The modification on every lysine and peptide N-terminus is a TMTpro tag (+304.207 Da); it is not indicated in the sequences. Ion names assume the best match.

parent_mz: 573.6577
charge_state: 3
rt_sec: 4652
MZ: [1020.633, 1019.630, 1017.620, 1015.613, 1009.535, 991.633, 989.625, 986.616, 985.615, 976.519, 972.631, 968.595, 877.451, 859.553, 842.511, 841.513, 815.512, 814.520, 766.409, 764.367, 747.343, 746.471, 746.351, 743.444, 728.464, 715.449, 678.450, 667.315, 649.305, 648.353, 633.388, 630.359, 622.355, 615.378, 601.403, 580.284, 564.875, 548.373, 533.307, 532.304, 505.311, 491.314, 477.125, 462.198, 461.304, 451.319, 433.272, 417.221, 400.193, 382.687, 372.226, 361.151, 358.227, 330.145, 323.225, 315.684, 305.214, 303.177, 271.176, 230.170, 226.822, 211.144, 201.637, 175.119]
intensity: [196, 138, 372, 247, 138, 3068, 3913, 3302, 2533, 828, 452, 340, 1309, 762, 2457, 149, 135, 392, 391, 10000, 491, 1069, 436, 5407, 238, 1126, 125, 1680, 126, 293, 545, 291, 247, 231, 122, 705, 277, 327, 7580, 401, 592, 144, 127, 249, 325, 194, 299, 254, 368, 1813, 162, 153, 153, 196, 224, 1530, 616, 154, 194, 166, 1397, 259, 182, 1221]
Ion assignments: y7 764.367 | b2 533.307 | b4 743.444 | b5 842.511 | y7²⁺ 382.687 | y6 667.315 | y8 877.451 | y1 175.119 | a4 715.449 | y9 976.519 | y5 580.284 | tag ion 305.214 | a2 505.311 | y7-NH3 747.343 | y7-H2O 746.351 | a5 814.520 | y4-NH3 400.193 | b3 630.359 | internal PI 211.144 | y4 417.221 | internal PSYN 462.198 | y3 303.177 | y6-H2O 649.305
Ranking: {"PMPIVIPSYNGAR": "99%"}
Modifications: only the fixed ones
Theoretical neutral mass: 1717.9510 Da
Error: +0.2 ppm
Matched intensity: 60%
Cleavages seen: 10 of 12
Observed mass: 1717.951 Da
Residues whose order the peaks leave open: P1-M2, G11-A12

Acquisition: Protease: trypsin. Mass spectrometer used: Orbitrap Fusion Lumos.